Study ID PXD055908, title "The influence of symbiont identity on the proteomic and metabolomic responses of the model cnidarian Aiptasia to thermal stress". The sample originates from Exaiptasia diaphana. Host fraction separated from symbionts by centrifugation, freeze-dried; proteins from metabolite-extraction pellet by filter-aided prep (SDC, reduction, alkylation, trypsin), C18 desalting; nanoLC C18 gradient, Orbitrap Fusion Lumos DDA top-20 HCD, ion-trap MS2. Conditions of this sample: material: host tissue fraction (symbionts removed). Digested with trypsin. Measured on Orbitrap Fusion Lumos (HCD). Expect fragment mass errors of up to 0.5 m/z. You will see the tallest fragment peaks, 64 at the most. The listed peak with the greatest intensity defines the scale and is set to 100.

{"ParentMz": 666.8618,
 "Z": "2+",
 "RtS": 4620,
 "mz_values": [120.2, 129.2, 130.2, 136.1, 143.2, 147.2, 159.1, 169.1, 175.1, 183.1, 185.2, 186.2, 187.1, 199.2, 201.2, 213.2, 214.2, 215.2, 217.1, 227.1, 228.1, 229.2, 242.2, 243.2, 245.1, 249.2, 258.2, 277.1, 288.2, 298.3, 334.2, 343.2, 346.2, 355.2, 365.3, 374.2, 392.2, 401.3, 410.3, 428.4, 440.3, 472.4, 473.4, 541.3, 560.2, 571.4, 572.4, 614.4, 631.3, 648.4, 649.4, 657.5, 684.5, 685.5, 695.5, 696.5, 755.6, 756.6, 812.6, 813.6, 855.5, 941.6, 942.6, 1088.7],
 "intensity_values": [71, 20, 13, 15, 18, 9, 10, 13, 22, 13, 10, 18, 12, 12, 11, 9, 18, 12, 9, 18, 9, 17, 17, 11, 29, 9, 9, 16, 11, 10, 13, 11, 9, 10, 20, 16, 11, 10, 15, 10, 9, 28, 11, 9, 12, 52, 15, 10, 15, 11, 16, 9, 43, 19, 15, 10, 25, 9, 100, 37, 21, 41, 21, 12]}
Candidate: EDFEGAIVALLR (very high)
Modified residues: none
Monoisotopic mass: 1331.7085 Da
Source protein: procollagen-proline 4-dioxygenase (A0A913YFL1)
Taxon: Exaiptasia diaphana
Observed mass: 1331.709 Da
Peak annotations:
| m/z | ion |
|---|---|
| 812.6 | y8 |
| 120.2 | F immonium |
| 571.4 | y5 |
| 684.5 | y6 |
| 941.6 | y9 |
| 813.6 | y8 M+1 |
| 245.1 | b2 |
| 472.4 | y4 |
| 755.6 | y7 |
| 175.1 | y1 |
| 942.6 | y9 M+1 |
| 685.5 | y6 M+1 |
| 227.1 | b2-H2O |
| 649.4 | b6 |
| 374.2 | b3-H2O |
| 572.4 | y5 M+1 |
| 631.3 | b6-H2O |
| 1088.7 | y10 |
| 560.2 | b5-H2O |
| 392.2 | b3 |
| 473.4 | y4 M+1 |
| 288.2 | y2 |
| 401.3 | y3 |
| 756.6 | y7 M+1 |
| 217.1 | a2 |